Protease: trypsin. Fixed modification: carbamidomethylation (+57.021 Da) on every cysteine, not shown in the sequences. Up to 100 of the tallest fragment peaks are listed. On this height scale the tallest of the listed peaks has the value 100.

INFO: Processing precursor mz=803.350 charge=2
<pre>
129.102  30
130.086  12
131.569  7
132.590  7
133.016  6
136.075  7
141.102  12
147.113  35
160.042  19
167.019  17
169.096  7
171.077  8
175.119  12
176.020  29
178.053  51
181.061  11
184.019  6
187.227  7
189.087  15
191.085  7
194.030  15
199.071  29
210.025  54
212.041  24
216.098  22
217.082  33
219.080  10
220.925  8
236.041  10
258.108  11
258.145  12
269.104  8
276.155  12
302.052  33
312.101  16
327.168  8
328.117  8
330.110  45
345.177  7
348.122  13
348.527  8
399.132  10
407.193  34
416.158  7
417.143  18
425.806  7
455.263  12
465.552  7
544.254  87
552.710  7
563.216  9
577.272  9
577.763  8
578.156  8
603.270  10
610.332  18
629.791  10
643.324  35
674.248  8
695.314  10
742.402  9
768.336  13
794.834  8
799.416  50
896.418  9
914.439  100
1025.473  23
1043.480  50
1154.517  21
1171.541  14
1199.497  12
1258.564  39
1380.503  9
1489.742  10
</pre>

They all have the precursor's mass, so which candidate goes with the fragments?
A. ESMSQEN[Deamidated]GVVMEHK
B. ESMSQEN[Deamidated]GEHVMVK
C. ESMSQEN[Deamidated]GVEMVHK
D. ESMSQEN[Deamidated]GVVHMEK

Candidate D. Totals of matched b and y ions: 14 for A, 12 for B, 13 for C and 16 for D.

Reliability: very strong, 99%
Labelled peaks:
129.10 y1-H2O
130.09 y1-NH3
147.11 y1
189.09 a2
191.09 int SM-CO
199.07 b2-H2O
216.10 int SQ
217.08 b2
219.08 int SM
258.11 int QE
258.15 y2-H2O
276.16 y2
330.11 b3-H2O
348.12 b3
407.19 y3
417.14 b4-H2O
544.25 y4
563.22 b5
577.27 y10-H2O++
577.76 y10-NH3++
629.79 y11++
643.32 y5
674.25 b6-H2O
695.31 y12++
794.83 precursor-NH3++
799.42 y7
914.44 y8
1025.47 y9-H2O
1043.48 y9
1154.52 y10-NH3
1171.54 y10
1199.50 b11
1258.56 y11